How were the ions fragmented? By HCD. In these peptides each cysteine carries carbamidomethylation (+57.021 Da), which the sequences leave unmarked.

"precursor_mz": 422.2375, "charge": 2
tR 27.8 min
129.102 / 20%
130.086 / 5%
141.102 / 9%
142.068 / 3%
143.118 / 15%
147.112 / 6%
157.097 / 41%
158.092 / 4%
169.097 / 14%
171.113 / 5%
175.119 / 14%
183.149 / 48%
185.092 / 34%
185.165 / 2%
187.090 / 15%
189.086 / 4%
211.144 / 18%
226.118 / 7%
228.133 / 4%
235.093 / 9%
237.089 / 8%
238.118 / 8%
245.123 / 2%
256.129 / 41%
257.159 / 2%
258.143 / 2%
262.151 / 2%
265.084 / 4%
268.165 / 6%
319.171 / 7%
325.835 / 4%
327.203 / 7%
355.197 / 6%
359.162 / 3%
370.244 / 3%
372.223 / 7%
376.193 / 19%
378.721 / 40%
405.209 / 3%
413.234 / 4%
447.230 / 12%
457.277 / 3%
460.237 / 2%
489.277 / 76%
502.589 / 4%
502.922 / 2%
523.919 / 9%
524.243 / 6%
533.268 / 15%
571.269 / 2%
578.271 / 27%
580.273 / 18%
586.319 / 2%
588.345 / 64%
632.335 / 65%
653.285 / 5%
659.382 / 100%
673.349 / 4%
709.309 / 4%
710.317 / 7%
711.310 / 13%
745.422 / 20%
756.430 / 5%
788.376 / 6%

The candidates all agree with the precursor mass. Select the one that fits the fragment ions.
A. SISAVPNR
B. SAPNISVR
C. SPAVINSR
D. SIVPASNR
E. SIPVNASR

C

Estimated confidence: 99%
Fragment matches:
141.10 → int. PA-CO
143.12 → int. AV-CO
157.10 → a2
158.09 → y1-NH3
169.10 → int. PA
171.11 → int. AV
175.12 → y1
185.09 → b2
228.13 → a3
238.12 → b3-H2O
245.12 → y2-NH3
256.13 → b3
262.15 → y2
268.17 → int. PAV
327.20 → a4
355.20 → b4
376.19 → y3
378.72 → y7 2+
413.23 → prec-H2O 2+
489.28 → y4
588.35 → y5
659.38 → y6
756.43 → y7